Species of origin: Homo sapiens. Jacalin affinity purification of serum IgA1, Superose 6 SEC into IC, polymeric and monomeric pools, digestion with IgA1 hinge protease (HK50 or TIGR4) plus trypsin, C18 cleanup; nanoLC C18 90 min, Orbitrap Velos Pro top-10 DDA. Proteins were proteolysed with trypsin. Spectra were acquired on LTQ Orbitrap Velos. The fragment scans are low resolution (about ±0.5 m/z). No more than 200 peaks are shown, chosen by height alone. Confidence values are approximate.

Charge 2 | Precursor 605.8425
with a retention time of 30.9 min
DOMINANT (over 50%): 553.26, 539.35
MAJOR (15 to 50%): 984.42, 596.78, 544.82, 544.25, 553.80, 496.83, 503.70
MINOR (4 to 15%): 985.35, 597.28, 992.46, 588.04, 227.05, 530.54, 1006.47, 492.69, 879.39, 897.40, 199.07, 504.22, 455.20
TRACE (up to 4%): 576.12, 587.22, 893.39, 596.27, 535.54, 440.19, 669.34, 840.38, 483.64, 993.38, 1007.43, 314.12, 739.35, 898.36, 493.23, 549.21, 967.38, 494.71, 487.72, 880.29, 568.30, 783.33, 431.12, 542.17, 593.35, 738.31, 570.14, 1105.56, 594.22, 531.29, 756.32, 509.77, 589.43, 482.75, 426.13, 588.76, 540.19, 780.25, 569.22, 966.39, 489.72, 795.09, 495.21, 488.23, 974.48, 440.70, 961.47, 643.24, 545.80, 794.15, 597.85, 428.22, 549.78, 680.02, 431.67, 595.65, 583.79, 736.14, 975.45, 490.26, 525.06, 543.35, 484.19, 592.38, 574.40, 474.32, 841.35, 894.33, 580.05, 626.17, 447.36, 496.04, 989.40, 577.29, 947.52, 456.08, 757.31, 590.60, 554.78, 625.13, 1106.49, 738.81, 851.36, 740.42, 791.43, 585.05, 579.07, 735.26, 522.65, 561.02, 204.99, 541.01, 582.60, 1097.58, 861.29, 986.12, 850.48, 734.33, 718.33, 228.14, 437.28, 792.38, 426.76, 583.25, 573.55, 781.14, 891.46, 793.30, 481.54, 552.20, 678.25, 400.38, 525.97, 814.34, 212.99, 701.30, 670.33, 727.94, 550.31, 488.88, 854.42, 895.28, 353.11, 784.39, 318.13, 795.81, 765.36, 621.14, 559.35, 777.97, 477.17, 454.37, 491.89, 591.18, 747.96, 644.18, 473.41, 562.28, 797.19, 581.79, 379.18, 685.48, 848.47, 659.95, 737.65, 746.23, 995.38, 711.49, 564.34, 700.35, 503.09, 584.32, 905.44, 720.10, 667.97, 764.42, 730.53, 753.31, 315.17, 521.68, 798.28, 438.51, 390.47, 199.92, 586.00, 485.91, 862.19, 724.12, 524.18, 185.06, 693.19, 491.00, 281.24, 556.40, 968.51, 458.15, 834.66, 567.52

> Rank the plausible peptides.
LLSGGNTLHLVS
Reliability: high, 99%

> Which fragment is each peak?
* 553.26 = b_11²⁺
* 984.42 = y_10
* 596.78 = p-H2O²⁺
* 544.25 = b_11-H2O²⁺
* 503.70 = b_10²⁺
* 985.35 = y_10 M+1
* 227.05 = b_2
* 1006.47 = b_10
* 492.69 = y_10²⁺
* 879.39 = y_9-H2O
* 897.40 = y_9
* 199.07 = a_2
* 455.20 = y_4
* 893.39 = b_9
* 440.19 = y_9-H2O²⁺
* 669.34 = y_6
* 840.38 = y_8
* 483.64 = y_10-H2O²⁺
* 1007.43 = b_10 M+1
* 314.12 = b_3
* 739.35 = b_8-NH3
* 898.36 = y_9 M+1
* 549.21 = y_11²⁺
* 967.38 = y_10-NH3
* 880.29 = y_9-H2O M+1
* 841.35 = y_8 M+1
* 894.33 = b_9 M+1
* 456.08 = y_4 M+1
* 740.42 = b_8-NH3 M+1
* 670.33 = y_6 M+1
* 968.51 = y_10-NH3 M+1

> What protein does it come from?
Apolipoprotein B-100 (APOB, P04114), residues 935 to 946.